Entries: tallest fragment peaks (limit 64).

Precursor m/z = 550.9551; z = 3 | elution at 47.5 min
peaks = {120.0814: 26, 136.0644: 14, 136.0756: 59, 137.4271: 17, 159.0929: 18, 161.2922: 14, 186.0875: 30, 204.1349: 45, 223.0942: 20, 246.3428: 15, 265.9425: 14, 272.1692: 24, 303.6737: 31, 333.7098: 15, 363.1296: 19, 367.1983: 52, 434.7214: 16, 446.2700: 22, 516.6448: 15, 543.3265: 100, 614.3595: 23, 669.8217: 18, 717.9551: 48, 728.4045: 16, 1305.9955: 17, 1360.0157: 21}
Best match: LFVDDLGYNAPSAIR
Estimated confidence: fairly high, 90%
Modified residues: none | Formula: C75H115N19O23 | Calculated monoisotopic mass: 1649.8413 Da | Precursor error: +1.3 ppm | Bond coverage: 4 of 14 | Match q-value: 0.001
Annotated peaks:
ion	m/z
Imm-F	120.0814
Imm-Y	136.0756
y5++	272.1692
y4	446.2700
y5	543.3265
y6	614.3595
y7	728.4045

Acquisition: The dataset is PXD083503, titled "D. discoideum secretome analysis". Sample species: Dictyostelium discoideum. Sample details: material: culture supernatant (secretome); treatment: starvation; time: 6 h; medium: phosphate buffer-sorbitol with 100 µM CaCl2. Cleaved with trypsin. Instrument: Q Exactive.